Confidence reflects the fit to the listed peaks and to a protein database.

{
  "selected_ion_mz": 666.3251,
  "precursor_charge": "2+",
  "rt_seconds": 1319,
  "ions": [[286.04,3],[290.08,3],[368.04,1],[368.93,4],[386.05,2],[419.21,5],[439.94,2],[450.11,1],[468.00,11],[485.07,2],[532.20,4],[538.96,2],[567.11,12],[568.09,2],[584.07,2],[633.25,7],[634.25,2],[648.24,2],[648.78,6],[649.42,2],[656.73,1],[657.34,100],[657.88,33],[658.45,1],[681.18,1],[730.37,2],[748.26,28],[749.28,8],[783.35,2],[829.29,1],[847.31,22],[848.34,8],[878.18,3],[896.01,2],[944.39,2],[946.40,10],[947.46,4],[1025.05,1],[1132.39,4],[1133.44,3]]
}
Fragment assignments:
290.08,y(2) +DR
419.21,y(3) +E
532.20,y(4) +L
633.25,y(5) +T
748.26,y(6) +D
847.31,y(7) +V
946.40,y(8) +V
1132.39,y(10) +GE
386.05,b(4)
485.07,b(5) +V
829.29,y(7)-H2O
368.04,b(4)-H2O
368.93,b(4)-NH3
468.00,b(5)-NH3
567.11,b(6)-NH3 or y(10)²⁺
657.34,prec-H2O²⁺
634.25,y(5) 13C
749.28,y(6) 13C
848.34,y(7) 13C
947.46,y(8) 13C
1133.44,y(10) 13C
Match: QAGEVVDTLEDR - confident
Mods: none
Intensity explained: 77%
Cleavages seen: 8 of 11
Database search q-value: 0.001
Protein: Probable porphobilinogen deaminase (hemC, Q9HMY5)
Species: Halobacterium salinarum

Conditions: The study covers Halobacterium salinarum and Homo sapiens. Sample details: strain: NRC-1; material: gas vesicle-depleted cell lysate; medium: complex Halobacterium medium with trace metals (CM+). Digestion of the proteins employed trypsin. Fragment spectra were generated by CID and measured on LTQ Orbitrap. Fragment m/z values are accurate only to about 0.5.